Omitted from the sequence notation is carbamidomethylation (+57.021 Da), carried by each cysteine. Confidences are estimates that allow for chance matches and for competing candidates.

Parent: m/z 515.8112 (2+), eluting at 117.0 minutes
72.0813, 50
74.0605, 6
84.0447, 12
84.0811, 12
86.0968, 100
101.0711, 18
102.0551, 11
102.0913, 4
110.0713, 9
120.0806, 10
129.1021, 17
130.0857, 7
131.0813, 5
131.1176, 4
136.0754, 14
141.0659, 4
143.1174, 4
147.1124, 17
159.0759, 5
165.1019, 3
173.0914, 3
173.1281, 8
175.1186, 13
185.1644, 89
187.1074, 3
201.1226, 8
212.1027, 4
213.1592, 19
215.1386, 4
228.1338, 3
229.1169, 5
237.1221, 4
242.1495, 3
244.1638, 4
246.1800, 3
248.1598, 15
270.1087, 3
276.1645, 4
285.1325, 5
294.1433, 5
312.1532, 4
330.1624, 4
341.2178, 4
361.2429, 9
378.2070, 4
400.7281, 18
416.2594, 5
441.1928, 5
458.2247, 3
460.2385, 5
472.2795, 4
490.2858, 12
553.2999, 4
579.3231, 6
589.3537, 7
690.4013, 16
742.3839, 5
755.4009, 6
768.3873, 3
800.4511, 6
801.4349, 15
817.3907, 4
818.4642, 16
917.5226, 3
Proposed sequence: LVQTVELTK - near certain, 99%
Calculated mass: 1029.6070 Da
Matched intensity: 76%
Bonds covered: 8 of 8
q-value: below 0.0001
Protein's organism: Danio rerio
Residues whose order the peaks leave open: none
Fragment matches:
72.0813 → immonium V
74.0605 → immonium T
84.0447 → immonium E-H2O
84.0811 → immonium K-NH3
86.0968 → immonium L/I
101.0711 → immonium Q
102.0551 → immonium E
129.1021 → y1-H2O+
130.0857 → y1-NH3+
147.1124 → y1+
173.1281 → internal TV-CO
185.1644 → a2+
201.1226 → internal TV
213.1592 → b2+
215.1386 → internal LT
228.1338 → internal VQ
229.1169 → internal VE
248.1598 → y2+
312.1532 → internal TVE-H2O
330.1624 → internal TVE
341.2178 → b3+
361.2429 → y3+
400.7281 → y7-H2O++
458.2247 → internal QTVE
472.2795 → y4-H2O+
490.2858 → y4+
589.3537 → y5+
690.4013 → y6+
800.4511 → y7-H2O+
801.4349 → y7-NH3+
818.4642 → y7+
917.5226 → y8+

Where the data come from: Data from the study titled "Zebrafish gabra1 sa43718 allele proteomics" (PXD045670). Taxonomy: Danio rerio. Sample details: material: whole brain homogenate. Peptides were produced with trypsin as the protease. Run on Q Exactive.